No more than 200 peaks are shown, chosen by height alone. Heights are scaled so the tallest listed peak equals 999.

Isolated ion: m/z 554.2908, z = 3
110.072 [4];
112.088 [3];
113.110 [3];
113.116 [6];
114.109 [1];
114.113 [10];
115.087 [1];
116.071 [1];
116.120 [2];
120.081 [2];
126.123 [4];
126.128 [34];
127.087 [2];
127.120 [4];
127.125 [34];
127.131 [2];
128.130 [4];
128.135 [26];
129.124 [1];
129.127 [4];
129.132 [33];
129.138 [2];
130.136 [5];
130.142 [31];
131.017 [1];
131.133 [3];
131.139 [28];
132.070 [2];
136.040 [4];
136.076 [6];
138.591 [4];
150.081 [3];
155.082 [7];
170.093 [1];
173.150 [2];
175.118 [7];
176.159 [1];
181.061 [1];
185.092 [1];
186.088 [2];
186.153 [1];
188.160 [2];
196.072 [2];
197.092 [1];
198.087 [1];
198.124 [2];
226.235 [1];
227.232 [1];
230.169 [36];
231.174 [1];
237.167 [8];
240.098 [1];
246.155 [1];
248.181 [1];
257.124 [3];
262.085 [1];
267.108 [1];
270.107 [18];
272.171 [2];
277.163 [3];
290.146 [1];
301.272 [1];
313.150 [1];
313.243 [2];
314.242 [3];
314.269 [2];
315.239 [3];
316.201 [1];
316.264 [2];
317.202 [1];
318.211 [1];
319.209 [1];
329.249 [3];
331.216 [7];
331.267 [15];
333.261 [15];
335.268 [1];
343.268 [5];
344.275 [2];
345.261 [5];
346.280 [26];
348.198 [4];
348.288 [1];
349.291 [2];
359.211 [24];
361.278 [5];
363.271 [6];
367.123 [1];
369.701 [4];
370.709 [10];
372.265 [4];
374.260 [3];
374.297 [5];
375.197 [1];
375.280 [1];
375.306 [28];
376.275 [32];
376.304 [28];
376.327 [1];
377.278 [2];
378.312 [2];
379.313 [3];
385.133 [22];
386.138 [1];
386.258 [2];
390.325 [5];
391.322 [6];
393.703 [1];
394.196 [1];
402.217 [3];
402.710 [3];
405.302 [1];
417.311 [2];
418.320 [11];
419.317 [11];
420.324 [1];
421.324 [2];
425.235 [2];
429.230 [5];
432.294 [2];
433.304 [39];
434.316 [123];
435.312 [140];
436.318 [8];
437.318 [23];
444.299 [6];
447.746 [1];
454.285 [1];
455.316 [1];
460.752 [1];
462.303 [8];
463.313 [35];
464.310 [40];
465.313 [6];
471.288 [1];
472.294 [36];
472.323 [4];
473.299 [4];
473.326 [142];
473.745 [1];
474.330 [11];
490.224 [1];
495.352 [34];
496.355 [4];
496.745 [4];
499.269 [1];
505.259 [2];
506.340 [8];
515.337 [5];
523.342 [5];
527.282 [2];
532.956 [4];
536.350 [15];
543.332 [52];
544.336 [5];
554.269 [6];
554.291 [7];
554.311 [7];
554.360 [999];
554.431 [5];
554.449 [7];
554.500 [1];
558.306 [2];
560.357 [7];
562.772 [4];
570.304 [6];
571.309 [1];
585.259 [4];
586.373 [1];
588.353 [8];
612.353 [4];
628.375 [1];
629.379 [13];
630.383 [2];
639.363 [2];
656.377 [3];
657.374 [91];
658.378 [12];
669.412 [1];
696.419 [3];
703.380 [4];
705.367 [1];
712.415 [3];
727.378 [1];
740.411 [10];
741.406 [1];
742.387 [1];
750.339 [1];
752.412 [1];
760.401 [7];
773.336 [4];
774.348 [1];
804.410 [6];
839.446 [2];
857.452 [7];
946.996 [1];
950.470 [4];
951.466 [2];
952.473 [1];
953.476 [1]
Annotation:
| m/z | ion |
|---|---|
| 376.275 | y(1) |
| 473.326 | y(2) |
| 237.167 | y(2) 2+ |
| 588.353 | y(3) |
| 703.380 | y(4) |
| 760.401 | y(5) |
| 857.452 | y(6) |
| 429.230 | y(6) 2+ |
| 359.211 | b(1) |
| 472.294 | b(2) |
| 543.332 | b(3) |
| 657.374 | b(4) |
| 804.410 | b(5) |
| 455.316 | y(2)-H2O |
| 742.387 | y(5)-H2O |
| 839.446 | y(6)-H2O |
| 454.285 | b(2)-H2O |
| 639.363 | b(4)-H2O |
| 740.411 | b(5)-CH4SO |
| 331.216 | a(1) |
| 444.299 | a(2) |
| 515.337 | a(3) |
| 629.379 | a(4) |
| 532.956 | parent-CH4SO 3+ |
| 554.291 | parent 3+ |
| 270.107 | internal PGD |
| 385.133 | internal PGDD |
| 230.169 | whole tag |
| 126.123 | tag reporter |
| 126.128 | tag reporter |
| 127.120 | tag reporter |
| 127.125 | tag reporter |
| 127.131 | tag reporter |
| 128.130 | tag reporter |
| 128.135 | tag reporter |
| 129.124 | tag reporter |
| 129.127 | tag reporter |
| 129.132 | tag reporter |
| 129.138 | tag reporter |
| 130.136 | tag reporter |
| 130.142 | tag reporter |
| 131.133 | tag reporter |
| 131.139 | tag reporter |
| 231.174 | whole tag iso1 |
| 377.278 | y(1) iso1 |
| 386.138 | internal PGDD iso1 |
| 473.299 | b(2) iso1 |
| 474.330 | y(2) iso1 |
| 544.336 | b(3) iso1 |
| 630.383 | a(4) iso1 |
| 658.378 | b(4) iso1 |
Top candidate: [+229.1629]-ELANM[+15.9949]PGDDPK[+229.1629]
Conf.: 0.99
Modified residues: a TMT 6/10/11-plex tag on the N-terminus, oxidation on M5 and a TMT 6/10/11-plex tag on K11; Bond coverage: 10 of 10; Protein match: PLD phosphodiesterase domain-containing protein (CHLRE_03g145127v5, A0A2K3DV97); Residues: 2098-2108; Organism: Chlamydomonas reinhardtii

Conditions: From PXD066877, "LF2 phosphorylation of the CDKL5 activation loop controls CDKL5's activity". Sample origin: Chlamydomonas reinhardtii. Experimental condition: method: TMT 6-plex, Q Exactive Plus. Proteolytic enzyme: trypsin. Ion dissociation was performed by HCD.